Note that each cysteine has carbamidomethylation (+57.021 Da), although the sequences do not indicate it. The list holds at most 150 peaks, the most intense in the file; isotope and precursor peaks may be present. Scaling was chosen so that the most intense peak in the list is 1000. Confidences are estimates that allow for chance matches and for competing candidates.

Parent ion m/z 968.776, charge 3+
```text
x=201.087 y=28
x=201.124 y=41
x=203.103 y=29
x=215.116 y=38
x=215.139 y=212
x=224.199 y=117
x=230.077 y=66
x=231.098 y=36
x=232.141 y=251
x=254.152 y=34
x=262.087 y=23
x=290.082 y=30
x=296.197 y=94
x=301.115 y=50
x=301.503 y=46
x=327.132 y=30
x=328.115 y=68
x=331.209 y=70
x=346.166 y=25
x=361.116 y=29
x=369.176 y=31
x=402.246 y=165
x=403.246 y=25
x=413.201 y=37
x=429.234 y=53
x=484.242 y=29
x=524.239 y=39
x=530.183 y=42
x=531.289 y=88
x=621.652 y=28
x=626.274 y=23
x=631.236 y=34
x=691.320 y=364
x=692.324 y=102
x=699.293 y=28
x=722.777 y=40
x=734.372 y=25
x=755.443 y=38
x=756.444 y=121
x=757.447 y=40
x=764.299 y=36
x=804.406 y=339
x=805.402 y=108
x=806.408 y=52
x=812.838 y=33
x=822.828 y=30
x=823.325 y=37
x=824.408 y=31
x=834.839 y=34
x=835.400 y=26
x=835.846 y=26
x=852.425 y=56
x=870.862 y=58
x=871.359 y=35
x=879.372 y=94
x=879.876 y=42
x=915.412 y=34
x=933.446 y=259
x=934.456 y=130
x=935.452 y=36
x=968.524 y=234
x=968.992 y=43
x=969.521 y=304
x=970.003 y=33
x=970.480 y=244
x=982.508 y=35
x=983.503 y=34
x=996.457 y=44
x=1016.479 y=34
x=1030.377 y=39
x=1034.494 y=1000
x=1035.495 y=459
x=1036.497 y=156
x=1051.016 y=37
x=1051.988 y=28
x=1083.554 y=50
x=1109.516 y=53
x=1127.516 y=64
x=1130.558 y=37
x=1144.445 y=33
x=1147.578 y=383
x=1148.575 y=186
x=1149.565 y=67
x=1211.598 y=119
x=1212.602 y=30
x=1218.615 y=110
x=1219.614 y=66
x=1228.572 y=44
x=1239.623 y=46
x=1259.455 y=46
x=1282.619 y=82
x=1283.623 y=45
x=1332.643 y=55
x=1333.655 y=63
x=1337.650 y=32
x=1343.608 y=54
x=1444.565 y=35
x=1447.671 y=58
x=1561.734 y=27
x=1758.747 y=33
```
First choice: LTVDGTAGHGSMTNDDNAITELCEAVGR
Certainty: 99%
Modifications: only the fixed ones; Chemical formula: C116H190N36O47S2; Precursor neutral mass: 2903.306 Da; Stretches of unproven order: L1-T2, V3-D4, G5-H9, G10-M12, N14-N17, G27-R28
Peak annotations: 1034.494 = y9, 1035.495 = y9 isotope, 1147.578 = y10, 691.320 = y6, 804.406 = y7, 933.446 = y8, 232.141 = y2, 215.139 = b2, 1148.575 = y10 isotope, 402.246 = y4, 1036.497 = y9 2nd isotope, 934.456 = y8 isotope, 1218.615 = y11, 692.324 = y6 isotope, 296.197 = b3-H2O, 879.372 = b18++, 531.289 = y5, 331.209 = y3, 1219.614 = y11 isotope, 230.077 = int(ND), 1127.516 = b12, 870.862 = b18-NH3++, 852.425 = b9, 429.234 = b4, 301.115 = int(DNA), 1228.572 = b13, 879.876 = b18++ isotope, 201.124 = int(TV), 215.116 = y2-NH3, 1130.558 = y10-NH3, 231.098 = int(TE), 935.452 = y8 2nd isotope, 871.359 = b18-NH3++ isotope, 1016.479 = y9-H2O, 290.082 = int(CE), 203.103 = int(TE-CO), 361.116 = int(CEA), 201.087 = int(EA), 403.246 = y4 isotope, 346.166 = y6++, 262.087 = int(CE-CO)

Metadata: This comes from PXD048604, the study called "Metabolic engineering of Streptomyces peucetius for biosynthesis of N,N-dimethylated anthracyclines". Taxon: Streptomyces peucetius subsp. caesius. Digestion: trypsin. The instrument in this experiment was Q Exactive HF; ions were fragmented by HCD.